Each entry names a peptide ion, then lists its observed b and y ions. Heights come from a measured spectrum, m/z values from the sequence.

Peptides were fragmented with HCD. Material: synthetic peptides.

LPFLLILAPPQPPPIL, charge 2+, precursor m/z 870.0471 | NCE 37
- 211.144: 290 b(2)
- 245.186: 80 y(2)
- 342.239: 229 y(3)
- 358.213: 477 b(3)
- 439.292: 1000 y(4)
- 471.297: 423 b(4)
- 536.344: 791 y(5)
- 584.381: 378 b(5)
- 697.465: 255 b(6)
- 810.549: 57 b(7)
- 858.508: 76 y(8)
- 881.586: 94 b(8)

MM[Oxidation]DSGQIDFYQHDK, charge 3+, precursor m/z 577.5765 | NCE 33
- 147.113: 184 y(1)
- 262.140: 327 y(2)
- 264.132: 10 y(4) 2+
- 279.083: 374 b(2)
- 345.664: 102 y(5) 2+
- 394.110: 194 b(3)
- 399.199: 844 y(3)
- 419.198: 302 y(6) 2+
- 476.712: 160 y(7) 2+
- 481.142: 189 b(4)
- 527.257: 339 y(4)
- 533.254: 91 y(8) 2+
- 538.164: 227 b(5)
- 597.283: 15 y(9) 2+
- 625.794: 78 y(10) 2+
- 666.222: 555 b(6)
- 669.310: 130 y(11) 2+
- 690.321: 715 y(5)
- 726.823: 144 y(12) 2+
- 779.306: 25 b(7)
- 800.341: 115 y(13) 2+
- 837.389: 698 y(6)
- 894.333: 85 b(8)
- 952.416: 1000 y(7)
- 1041.402: 9 b(9)
- 1065.500: 311 y(8)
- 1193.559: 21 y(9)
- 1250.580: 55 y(10)
- 1337.612: 33 y(11)

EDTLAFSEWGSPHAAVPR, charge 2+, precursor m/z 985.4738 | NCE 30
- 175.119: 65 y(1)
- 245.077: 61 b(2)
- 272.172: 784 y(2)
- 346.124: 302 b(3)
- 371.240: 223 y(3)
- 442.277: 213 y(4)
- 459.209: 177 b(4)
- 513.314: 70 y(5)
- 530.246: 156 b(5)
- 677.314: 235 b(6)
- 720.855: 159 y(13) 2+
- 747.426: 631 y(7)
- 756.373: 187 y(14) 2+
- 812.915: 71 y(15) 2+
- 834.458: 262 y(8)
- 891.480: 1000 y(9)
- 1077.559: 723 y(10)
- 1079.468: 59 b(9)
- 1206.601: 377 y(11)
- 1293.633: 889 y(12)
- 1440.702: 587 y(13)
- 1511.739: 291 y(14)
- 1698.776: 74 b(16)

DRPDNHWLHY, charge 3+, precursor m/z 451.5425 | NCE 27
- 182.081: 830 y(1)
- 272.135: 103 b(2)
- 319.140: 696 y(2)
- 368.162: 411 b(6) 2+
- 369.188: 81 b(3)
- 378.185: 391 y(5) 2+
- 432.224: 277 y(3)
- 435.206: 602 y(6) 2+
- 461.202: 801 b(7) 2+
- 484.215: 1000 b(4)
- 492.720: 33 y(7) 2+
- 517.744: 601 b(8) 2+
- 541.246: 136 y(8) 2+
- 586.273: 437 b(9) 2+
- 598.258: 779 b(5)
- 618.303: 429 y(4)
- 619.297: 173 y(9) 2+
- 735.317: 444 b(6)
- 755.362: 35 y(5)
- 921.396: 99 b(7)
- 1034.480: 292 b(8)

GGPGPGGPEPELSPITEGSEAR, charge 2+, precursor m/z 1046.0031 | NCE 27
- 175.119: 13 y(1)
- 212.103: 10 b(3)
- 246.156: 23 y(2)
- 269.124: 22 b(4)
- 366.177: 27 b(5)
- 375.199: 7 y(3)
- 423.199: 37 b(6)
- 480.220: 57 b(7)
- 519.252: 46 y(5)
- 577.273: 6 b(8)
- 648.295: 17 y(6)
- 693.349: 12 y(13) 2+
- 706.315: 79 b(9)
- 749.342: 34 y(7)
- 803.368: 2 b(10)
- 806.397: 12 y(15) 2+
- 834.907: 12 y(16) 2+
- 862.427: 4 y(8)
- 863.418: 4 y(17) 2+
- 911.945: 142 y(18) 2+
- 932.411: 15 b(11)
- 940.455: 7 y(19) 2+
- 959.479: 100 y(9)
- 988.982: 266 y(20) 2+
- 1017.492: 17 y(21) 2+
- 1045.495: 26 b(12)
- 1046.511: 1000 y(10)
- 1132.527: 24 b(13)
- 1159.595: 24 y(11)
- 1288.638: 6 y(12)
- 1342.664: 10 b(15)
- 1385.691: 134 y(13)
- 1443.711: 3 b(16)
- 1514.733: 6 y(14)
- 1572.754: 5 b(17)
- 1611.786: 54 y(15)
- 1629.776: 2 b(18)
- 1668.807: 18 y(16)
- 1725.829: 6 y(17)
- 1822.882: 5 y(18)
- 1879.903: 5 y(19)

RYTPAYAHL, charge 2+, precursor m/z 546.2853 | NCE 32
- 132.102: 7 y(1)
- 259.640: 5 b(4) 2+
- 269.161: 418 y(2)
- 295.158: 6 b(5) 2+
- 320.172: 6 b(2)
- 340.198: 65 y(3)
- 376.690: 24 b(6) 2+
- 412.208: 16 b(7) 2+
- 421.219: 31 b(3)
- 480.738: 133 b(8) 2+
- 503.261: 17 y(4)
- 518.272: 3 b(4)
- 574.298: 5 y(5)
- 589.309: 189 b(5)
- 671.351: 26 y(6)
- 752.373: 304 b(6)
- 772.399: 8 y(7)
- 823.410: 1000 b(7)
- 935.462: 6 y(8)
- 960.469: 14 b(8)

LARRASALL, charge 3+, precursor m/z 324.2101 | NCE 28
- 132.102: 447 y(1)
- 185.128: 7 b(2)
- 245.186: 8 y(2)
- 249.169: 28 b(4) 2+
- 284.688: 17 b(5) 2+
- 328.204: 342 b(6) 2+
- 363.722: 1000 b(7) 2+
- 420.264: 432 b(8) 2+
- 655.400: 39 b(6)
- 726.437: 140 b(7)

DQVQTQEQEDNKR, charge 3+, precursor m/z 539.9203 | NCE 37
- 175.119: 230 y(1)
- 209.132: 24 y(3) 2+
- 244.093: 1000 b(2)
- 266.646: 22 y(4) 2+
- 303.214: 59 y(2)
- 343.161: 80 b(3)
- 395.196: 66 y(6) 2+
- 417.257: 289 y(3)
- 459.717: 57 y(7) 2+
- 523.747: 66 y(8) 2+
- 532.284: 184 y(4)
- 574.271: 281 y(9) 2+
- 638.300: 75 y(10) 2+
- 661.326: 333 y(5)
- 687.834: 115 y(11) 2+
- 789.385: 332 y(6)
- 918.428: 461 y(7)
- 1046.486: 216 y(8)
- 1147.534: 351 y(9)

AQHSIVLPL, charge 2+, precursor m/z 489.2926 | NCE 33
- 132.102: 30 y(1)
- 229.155: 1000 y(2)
- 337.162: 54 b(3)
- 342.239: 36 y(3)
- 424.194: 113 b(4)
- 537.278: 117 b(5)
- 636.346: 288 b(6)
- 749.430: 124 b(7)

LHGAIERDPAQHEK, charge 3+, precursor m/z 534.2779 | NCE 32
- 147.113: 102 y(1)
- 251.150: 419 b(2)
- 276.155: 63 y(2)
- 413.214: 73 y(3)
- 446.735: 37 b(8) 2+
- 490.749: 32 y(8) 2+
- 594.810: 31 b(11) 2+
- 611.812: 81 y(10) 2+
- 612.310: 64 y(5)
- 647.331: 52 y(11) 2+
- 663.339: 57 b(12) 2+
- 675.842: 1000 y(12) 2+
- 709.363: 154 y(6)
- 744.371: 143 y(13) 2+

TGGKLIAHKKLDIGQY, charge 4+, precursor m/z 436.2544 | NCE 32
- 159.076: 201 b(2)
- 182.081: 1000 y(1)
- 216.098: 31 b(3)
- 322.187: 11 y(8) 3+
- 344.193: 120 b(4)
- 383.249: 27 b(11) 3+
- 389.732: 78 b(8) 2+
- 421.591: 313 b(12) 3+
- 453.780: 84 b(9) 2+
- 457.277: 237 b(5)
- 459.286: 332 b(13) 3+
- 478.293: 612 b(14) 3+
- 509.640: 72 y(13) 3+
- 517.827: 56 b(10) 2+
- 520.979: 215 b(15) 3+
- 570.361: 141 b(6)
- 574.369: 80 b(11) 2+
- 631.883: 356 b(12) 2+
- 641.398: 141 b(7)
- 688.425: 120 b(13) 2+
- 716.935: 147 b(14) 2+
- 778.457: 58 b(8)
- 792.467: 39 y(14) 2+
- 906.552: 20 b(9)

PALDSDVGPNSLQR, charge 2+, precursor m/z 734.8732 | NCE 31
- 169.097: 659 b(2)
- 175.119: 167 y(1)
- 282.181: 219 b(3)
- 303.178: 79 y(2)
- 397.208: 380 b(4)
- 484.240: 78 b(5)
- 503.294: 57 y(4)
- 599.267: 288 b(6)
- 650.828: 69 y(12) 2+
- 698.336: 261 b(7)
- 714.389: 286 y(6)
- 755.357: 75 b(8)
- 771.411: 1000 y(7)
- 852.410: 56 b(9)
- 870.479: 312 y(8)
- 985.506: 198 y(9)
- 1072.538: 276 y(10)
- 1187.565: 284 y(11)
- 1300.649: 196 y(12)
- 1371.686: 85 y(13)